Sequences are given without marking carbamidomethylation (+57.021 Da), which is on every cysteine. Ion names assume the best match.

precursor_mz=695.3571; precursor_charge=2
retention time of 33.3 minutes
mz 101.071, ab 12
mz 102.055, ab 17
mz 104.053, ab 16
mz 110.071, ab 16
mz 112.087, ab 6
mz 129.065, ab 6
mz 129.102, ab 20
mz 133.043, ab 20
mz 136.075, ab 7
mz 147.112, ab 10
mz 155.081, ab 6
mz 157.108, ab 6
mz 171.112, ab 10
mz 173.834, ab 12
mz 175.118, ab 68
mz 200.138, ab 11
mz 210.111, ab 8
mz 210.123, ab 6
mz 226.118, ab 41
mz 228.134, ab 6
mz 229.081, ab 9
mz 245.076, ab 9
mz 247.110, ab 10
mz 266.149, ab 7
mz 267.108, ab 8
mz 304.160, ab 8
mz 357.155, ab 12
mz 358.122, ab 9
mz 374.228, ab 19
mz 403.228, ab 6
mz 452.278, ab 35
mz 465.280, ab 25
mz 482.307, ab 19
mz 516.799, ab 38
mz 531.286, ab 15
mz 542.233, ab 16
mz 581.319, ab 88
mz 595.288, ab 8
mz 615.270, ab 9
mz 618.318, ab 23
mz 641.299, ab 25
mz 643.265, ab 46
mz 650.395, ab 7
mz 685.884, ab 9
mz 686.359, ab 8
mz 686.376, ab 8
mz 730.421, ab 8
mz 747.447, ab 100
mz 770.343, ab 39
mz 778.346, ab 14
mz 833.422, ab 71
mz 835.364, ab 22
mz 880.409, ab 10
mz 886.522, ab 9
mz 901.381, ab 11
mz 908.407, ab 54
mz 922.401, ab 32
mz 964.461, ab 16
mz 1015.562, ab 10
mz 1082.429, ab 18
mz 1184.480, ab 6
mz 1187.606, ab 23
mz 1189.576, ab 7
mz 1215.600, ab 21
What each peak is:
102.055 → E immonium
112.087 → R-17 immonium
157.108 → y1-18
175.118 → y1
229.081 → b2
245.076 → int DE
266.149 → int PPA
358.122 → b3
374.228 → y7^2+
452.278 → y8^2+
465.280 → y4-17
482.307 → y4
516.799 → y9^2+
581.319 → y10^2+
615.270 → a5
643.265 → b5
650.395 → y6
730.421 → y7-17
747.447 → y7
880.409 → a8
886.522 → y8-17
908.407 → b8
1015.562 → y9-17
1187.606 → a11
1215.600 → b11
Match: [Acetyl]-ADEERPPAPPLR
Confidence: near certain
Next best: nothing close
Monoisotopic mass: 1388.7048 Da
Precursor mass error: -3.7 ppm
From protein: non-specific serine/threonine protein kinase (LOC116290823, A0A6P8HDN0)
Location: 2-13
Neutral mass: 1388.700 Da
Stretches of unproven order: A1-D2, P7-A8, P9-L11
Apparently also in the isolation window: HEFQVEMTCSGCSGAVER, 3+, precursor 695.29. Ions: b2 267.108, y2 304.160, y3 403.228, y5 531.286, b4 542.233, y6 618.318, b5 641.299, b6 770.343, y7 778.346, y8 835.364, b7 901.381, y9 922.401, y10 1082.429

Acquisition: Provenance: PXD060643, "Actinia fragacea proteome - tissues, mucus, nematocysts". Species sampled: Actinia fragacea. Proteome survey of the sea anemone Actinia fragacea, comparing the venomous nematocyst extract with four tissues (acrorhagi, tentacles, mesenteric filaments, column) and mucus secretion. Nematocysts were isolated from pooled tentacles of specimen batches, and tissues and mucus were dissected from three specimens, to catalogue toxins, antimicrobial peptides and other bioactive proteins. The sample: extract: SDT buffer protein extract, trypsin digest. Protease used: trypsin. MS instrument: Q Exactive HF | fragmentation: HCD.